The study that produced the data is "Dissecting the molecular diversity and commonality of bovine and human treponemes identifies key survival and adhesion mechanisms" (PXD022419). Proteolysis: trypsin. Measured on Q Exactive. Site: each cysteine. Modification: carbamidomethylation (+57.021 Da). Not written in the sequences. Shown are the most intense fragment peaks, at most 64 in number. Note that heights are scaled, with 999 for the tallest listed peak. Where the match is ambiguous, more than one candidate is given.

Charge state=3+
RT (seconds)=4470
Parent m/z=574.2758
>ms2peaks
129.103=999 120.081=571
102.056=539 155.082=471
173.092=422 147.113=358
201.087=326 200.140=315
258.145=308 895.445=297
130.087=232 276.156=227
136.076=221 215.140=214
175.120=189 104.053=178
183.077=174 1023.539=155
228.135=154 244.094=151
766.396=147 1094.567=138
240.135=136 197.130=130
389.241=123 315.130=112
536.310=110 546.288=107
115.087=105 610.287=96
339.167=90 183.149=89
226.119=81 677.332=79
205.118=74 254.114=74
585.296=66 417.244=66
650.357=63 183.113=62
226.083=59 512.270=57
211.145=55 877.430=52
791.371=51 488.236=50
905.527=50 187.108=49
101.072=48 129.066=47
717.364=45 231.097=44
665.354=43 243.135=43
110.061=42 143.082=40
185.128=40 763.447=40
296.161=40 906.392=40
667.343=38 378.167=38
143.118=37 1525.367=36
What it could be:
1. GKDGVGAVMDNMELER (0.90)
Chemical formula: C69H117N21O26S2 | Calculated mass: 1719.7920 Da | Precursor error: +7.9 ppm | Backbone bonds with an ion: 7 of 15 | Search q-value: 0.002 | Observed mass: 1719.806 Da
Peaks accounted for:
immonium E 102.06
immonium M 104.05
y1 175.12
y5 2+ 339.17
y3 417.24
y4 546.29
b7 585.30
b8-NH3 667.34
y5 677.33
y6 791.37
y7 906.39
Likely interfering peptide: EAAENLAKETEFLEK [z=3] - y1 147.11, b2 201.09, y2 276.16, y3 389.24, y4 536.31, y5 665.35, y6 766.40, y8 1023.54, y9 1094.57